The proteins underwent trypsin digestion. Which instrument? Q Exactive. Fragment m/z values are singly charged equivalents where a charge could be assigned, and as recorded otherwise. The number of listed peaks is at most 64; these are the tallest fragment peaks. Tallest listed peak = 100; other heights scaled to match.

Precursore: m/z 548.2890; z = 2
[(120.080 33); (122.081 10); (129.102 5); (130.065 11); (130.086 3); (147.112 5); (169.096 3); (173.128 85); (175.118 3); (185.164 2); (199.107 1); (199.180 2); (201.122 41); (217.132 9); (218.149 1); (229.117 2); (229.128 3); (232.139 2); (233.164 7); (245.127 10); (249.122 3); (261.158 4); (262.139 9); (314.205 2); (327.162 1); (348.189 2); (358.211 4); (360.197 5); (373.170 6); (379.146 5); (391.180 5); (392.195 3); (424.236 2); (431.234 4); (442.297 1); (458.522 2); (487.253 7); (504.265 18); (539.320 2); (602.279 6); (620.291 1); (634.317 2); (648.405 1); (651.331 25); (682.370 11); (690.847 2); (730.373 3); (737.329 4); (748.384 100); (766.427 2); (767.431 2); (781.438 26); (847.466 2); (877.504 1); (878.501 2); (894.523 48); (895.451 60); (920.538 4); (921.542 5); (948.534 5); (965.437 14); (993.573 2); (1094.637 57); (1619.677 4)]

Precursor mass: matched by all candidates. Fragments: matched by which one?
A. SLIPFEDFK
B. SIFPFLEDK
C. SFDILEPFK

Choose B, SIFPFLEDK. Matched fragment ions of the b and y series: 4 for A, 9 for B and 2 for C.

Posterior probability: 0.99
Interpreted peaks:
ion	m/z
y6+	748.384
a2+	173.128
y7+	895.451
b2+	201.122
immonium F	120.080
y5+	651.331
y4+	504.265
int FP	245.127
y2+	262.139
int FP-CO	217.132
int PFLE	487.253
int IF-CO	233.164
int PFLED	602.279
y3-H2O+	373.170
y3+	391.180
y1+	147.112
y1-H2O+	129.102
int IFP	358.211
int IF	261.158
y6-H2O+	730.373
int FPF	392.195
y1-NH3+	130.086
b3+	348.189